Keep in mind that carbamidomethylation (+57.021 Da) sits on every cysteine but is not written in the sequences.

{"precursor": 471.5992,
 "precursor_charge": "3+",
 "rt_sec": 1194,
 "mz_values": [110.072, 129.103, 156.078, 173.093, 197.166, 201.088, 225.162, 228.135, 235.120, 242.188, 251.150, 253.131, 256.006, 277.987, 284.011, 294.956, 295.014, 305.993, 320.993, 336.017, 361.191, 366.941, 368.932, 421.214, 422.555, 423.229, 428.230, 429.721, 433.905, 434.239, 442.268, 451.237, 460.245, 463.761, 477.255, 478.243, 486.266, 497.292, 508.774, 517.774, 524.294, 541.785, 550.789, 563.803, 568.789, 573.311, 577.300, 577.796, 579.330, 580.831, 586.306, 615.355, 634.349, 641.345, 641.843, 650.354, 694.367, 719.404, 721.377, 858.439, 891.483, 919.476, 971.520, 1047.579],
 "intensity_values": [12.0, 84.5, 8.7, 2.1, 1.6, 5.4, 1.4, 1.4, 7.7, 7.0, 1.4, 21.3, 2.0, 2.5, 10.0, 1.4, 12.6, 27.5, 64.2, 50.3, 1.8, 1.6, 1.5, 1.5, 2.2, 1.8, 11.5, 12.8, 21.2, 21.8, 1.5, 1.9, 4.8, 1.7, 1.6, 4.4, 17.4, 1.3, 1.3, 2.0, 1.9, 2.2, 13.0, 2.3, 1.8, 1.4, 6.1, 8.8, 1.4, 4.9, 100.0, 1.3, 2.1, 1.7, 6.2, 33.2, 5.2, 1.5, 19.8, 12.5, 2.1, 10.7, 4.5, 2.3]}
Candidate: IKAELHSRPQPH, 99%
Modified residues: none
Elemental formula: C62H101N21O17
Monoisotopic mass: 1411.7684 Da
Precursor error: +5.2 ppm
Intensity explained: 53%
Protein match: Ras and Rab interactor 2 (RIN2, Q8WYP3)
Location: 856-867
Neutral mass: 1411.776 Da
Residues whose order the peaks leave open: P9-Q10
Peak labels: 110.072 -> imm H, 156.078 -> y1, 173.093 -> internal AE-CO, 201.088 -> internal AE, 225.162 -> b2-NH3, 235.120 -> y2-H2O, 242.188 -> b2, 251.150 -> internal LH, 253.131 -> y2, 361.191 -> y6++, 421.214 -> y7-NH3++, 429.721 -> y7++, 433.905 -> y11+++, 434.239 -> y11+++ isotope, 442.268 -> b4, 477.255 -> y8-H2O++, 478.243 -> y4, 486.266 -> y8++, 541.785 -> y9-H2O++, 550.789 -> y9++, 577.300 -> y10-H2O++, 577.796 -> y10-NH3++, 580.831 -> b10++, 586.306 -> y10++, 634.349 -> y5, 641.345 -> y11-H2O++, 641.843 -> y11-NH3++, 650.354 -> y11++, 721.377 -> y6, 858.439 -> y7, 971.520 -> y8

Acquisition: Organism: Homo sapiens. MS/MS fragmentation: HCD.